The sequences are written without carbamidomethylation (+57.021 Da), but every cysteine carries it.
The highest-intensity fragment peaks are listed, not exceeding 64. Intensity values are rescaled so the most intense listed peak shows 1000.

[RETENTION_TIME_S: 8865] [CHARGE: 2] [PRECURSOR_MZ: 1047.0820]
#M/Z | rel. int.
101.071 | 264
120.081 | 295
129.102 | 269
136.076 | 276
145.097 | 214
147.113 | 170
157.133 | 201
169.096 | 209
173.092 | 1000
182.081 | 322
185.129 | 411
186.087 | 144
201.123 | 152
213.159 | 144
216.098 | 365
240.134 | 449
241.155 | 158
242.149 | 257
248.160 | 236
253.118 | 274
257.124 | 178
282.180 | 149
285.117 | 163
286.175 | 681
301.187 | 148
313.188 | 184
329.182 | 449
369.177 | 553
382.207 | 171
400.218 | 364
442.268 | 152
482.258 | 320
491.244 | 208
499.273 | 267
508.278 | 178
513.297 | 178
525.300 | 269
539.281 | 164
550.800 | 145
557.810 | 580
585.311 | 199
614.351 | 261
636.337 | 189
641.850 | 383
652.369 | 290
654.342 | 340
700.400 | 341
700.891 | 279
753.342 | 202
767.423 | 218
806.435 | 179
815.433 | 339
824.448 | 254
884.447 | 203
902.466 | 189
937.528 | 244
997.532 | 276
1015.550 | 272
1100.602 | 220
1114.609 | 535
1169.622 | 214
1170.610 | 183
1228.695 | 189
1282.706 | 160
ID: TALPAAELGLYSLVLSGALAY
Chance of being right: 0.99
Chemical formula: C98H157N21O29
Calculated mass: 2092.1456 Da
Precursor mass error: +1.8 ppm
Explained intensity: 45%
Backbone bonds with an ion: 10 of 20
From protein: Protein-cysteine N-palmitoyltransferase HHAT-like protein (Hhatl, Q9D1G3)
Species: Mus musculus
Precursor neutral mass: 2092.149 Da
Stretches of unproven order: T1-A2, P4-A6, S12-L19
Fragment assignments:
b2: 173.092
b3: 286.175
internal-PAAE: 369.177
internal-LSGA: 329.182
internal-PAA: 240.134
internal-SGA: 216.098
b7: 654.342
y1: 182.081
internal-PAAEL: 482.258
imm Y: 136.076
y2: 253.118
b6: 525.300
internal-GAL: 242.149
b9: 824.448
b10: 937.528
b11: 1100.602
b8: 767.423
a2: 145.097
b12-H2O: 1169.622
b7-H2O: 636.337
internal-GALA: 313.188
b9-H2O: 806.435
internal-PAAELG: 539.281
b13-H2O: 1282.706
internal-ALP: 282.180

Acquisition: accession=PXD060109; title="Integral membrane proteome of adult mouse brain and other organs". The origin of the sample is Mus musculus. Sample details: genotype: wild type; material: skeletal muscle; extract: integral membrane fraction (carbonate-extracted); time: adult. Digestion enzyme: trypsin.